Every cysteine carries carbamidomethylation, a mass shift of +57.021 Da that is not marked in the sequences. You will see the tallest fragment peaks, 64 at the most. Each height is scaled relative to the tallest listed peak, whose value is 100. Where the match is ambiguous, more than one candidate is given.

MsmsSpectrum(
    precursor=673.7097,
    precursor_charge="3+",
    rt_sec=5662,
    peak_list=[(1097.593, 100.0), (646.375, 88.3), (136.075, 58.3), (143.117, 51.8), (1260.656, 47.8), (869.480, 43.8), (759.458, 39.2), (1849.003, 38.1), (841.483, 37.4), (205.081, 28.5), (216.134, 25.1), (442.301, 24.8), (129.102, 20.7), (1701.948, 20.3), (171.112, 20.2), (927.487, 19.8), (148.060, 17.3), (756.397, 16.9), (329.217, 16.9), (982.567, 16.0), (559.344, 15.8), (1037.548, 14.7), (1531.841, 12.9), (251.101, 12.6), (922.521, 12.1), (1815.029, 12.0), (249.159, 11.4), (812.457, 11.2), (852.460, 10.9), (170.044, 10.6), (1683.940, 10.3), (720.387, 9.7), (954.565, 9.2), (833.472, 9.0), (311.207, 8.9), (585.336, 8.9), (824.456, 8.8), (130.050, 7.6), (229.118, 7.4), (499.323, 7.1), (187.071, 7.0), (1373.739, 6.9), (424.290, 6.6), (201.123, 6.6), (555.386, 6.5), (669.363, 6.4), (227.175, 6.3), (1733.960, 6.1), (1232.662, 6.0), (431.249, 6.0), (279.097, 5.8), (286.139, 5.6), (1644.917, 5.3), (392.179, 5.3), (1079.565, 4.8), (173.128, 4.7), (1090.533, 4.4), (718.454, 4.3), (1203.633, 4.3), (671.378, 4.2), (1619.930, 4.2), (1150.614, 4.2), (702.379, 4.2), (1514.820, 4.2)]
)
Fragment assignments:
148.060  y1+ +E
205.081  y2+ +G
431.249  y4+ +LL
559.344  y5+ +K
646.375  y6+ +S
759.458  y7+ +I
922.521  y8+ +Y
1037.548  y9+ +D
1619.930  y14+
1733.960  y15+ +N
1849.003  y16+ +D
171.112  b2+ +GL
286.139  b3+ +D
669.363  b6+ +NIR
756.397  b7+ +S
869.480  b8+ +I
982.567  b9+ +L
1097.593  b10+ +D
1260.656  b11+ +Y
1373.739  b12+ +I
1701.948  b15+ +SKL
1815.029  b16+ +L
130.050  y1-H2O+
187.071  y2-H2O+
852.460  b8-NH3+
1683.940  b15-H2O+
143.117  a2+
841.483  a8+
954.565  a9+
1232.662  a11+
173.128  internal-SI-CO
201.123  internal-SI
216.134  internal-SK
227.175  internal-IL
229.118  internal-LD
251.101  internal-DY-CO
279.097  internal-DY
311.207  internal-ISK-H2O
329.217  internal-ISK
392.179  internal-LDY
442.301  internal-ISKL
136.075  imm Y
Top hit: GLDNIRSILDYISKLLGE
Chance of being right: 0.99
Not ruled out: -
Modifications: none
Elemental formula: C90H151N23O29
Precursor error: +1.2 ppm
Explained intensity: 83%
Bonds covered: 15 of 17
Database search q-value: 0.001

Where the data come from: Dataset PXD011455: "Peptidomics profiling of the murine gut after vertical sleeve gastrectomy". The sample was prepared from Mus musculus. Sample conditions: extract: 80% acetonitrile supernatant, HLB solid phase extraction, reduced and alkylated peptides. Digestion: none; peptides measured without protease treatment. MS instrument: Q Exactive.